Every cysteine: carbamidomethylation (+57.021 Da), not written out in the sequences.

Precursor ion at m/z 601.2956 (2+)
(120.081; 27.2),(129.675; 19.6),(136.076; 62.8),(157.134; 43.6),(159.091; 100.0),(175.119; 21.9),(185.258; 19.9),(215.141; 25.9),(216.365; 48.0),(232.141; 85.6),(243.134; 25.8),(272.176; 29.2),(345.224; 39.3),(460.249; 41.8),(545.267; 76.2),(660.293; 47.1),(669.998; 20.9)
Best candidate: LEWIDTPDGR
Est. probability: 99%
Theoretical neutral mass: 1200.5775 Da
Mass error: -0.7 ppm
Share of listed intensity explained: 52%
Cleavages seen: 5 of 9
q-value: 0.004
Precursor neutral mass: 1200.577 Da
Order not fixed by the main ion series: L1-E2, W3-I4, T6-D8
Peak assignments: 175.119 y1 | 232.141 y2 | 545.267 y5 | 660.293 y6 | 243.134 b2 | 215.141 a2 | 159.091 imm W

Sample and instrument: The proteins underwent trypsin digestion. Spectrometer: Q Exactive HF.